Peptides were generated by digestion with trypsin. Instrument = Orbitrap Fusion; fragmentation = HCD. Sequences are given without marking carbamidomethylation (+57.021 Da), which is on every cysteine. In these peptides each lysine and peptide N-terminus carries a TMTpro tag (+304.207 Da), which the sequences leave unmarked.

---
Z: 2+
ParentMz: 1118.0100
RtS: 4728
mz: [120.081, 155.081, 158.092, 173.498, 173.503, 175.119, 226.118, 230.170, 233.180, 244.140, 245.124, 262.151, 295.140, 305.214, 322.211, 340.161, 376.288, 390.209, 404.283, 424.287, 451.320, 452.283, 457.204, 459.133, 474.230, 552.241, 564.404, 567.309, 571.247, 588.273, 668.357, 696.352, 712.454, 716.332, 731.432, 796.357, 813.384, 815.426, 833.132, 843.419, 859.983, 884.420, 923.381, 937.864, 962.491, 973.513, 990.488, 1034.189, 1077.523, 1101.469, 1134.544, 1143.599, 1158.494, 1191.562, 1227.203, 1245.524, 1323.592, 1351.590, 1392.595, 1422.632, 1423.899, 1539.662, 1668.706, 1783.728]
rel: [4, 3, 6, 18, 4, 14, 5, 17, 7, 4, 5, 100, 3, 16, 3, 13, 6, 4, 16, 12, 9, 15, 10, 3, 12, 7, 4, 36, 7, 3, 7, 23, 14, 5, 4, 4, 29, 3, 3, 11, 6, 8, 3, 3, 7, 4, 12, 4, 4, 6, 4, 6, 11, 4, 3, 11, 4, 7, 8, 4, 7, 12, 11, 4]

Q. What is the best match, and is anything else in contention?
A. FDEFFSGGCAPGANPDSR
Confidence: 0.99

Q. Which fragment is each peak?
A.
262.15	y2
567.31	b2
813.38	y8
696.35	b3
305.21	cleaved tag
452.28	b1
175.12	y1
340.16	internal PGAN
990.49	b5
474.23	y4
424.29	a1
1539.66	y15
1158.49	y12
843.42	b4
1245.52	y13
1668.71	y16
457.20	y4-NH3
1392.60	y14
884.42	y9
552.24	internal PGANPD
962.49	a5
571.25	y5-NH3
668.36	a3
1351.59	b9
1101.47	y11
158.09	y1-NH3
245.12	y2-NH3
226.12	internal APG
716.33	y7
1077.52	b6
1191.56	b8
1422.63	b10
1323.59	a9
1783.73	y17
1134.54	b7
244.14	y2-H2O
120.08	imm(F)
796.36	y8-NH3
815.43	a4
155.08	internal PG
588.27	y5

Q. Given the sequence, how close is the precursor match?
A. The computed m/z is 1118.0084; the error is therefore +1.4 ppm.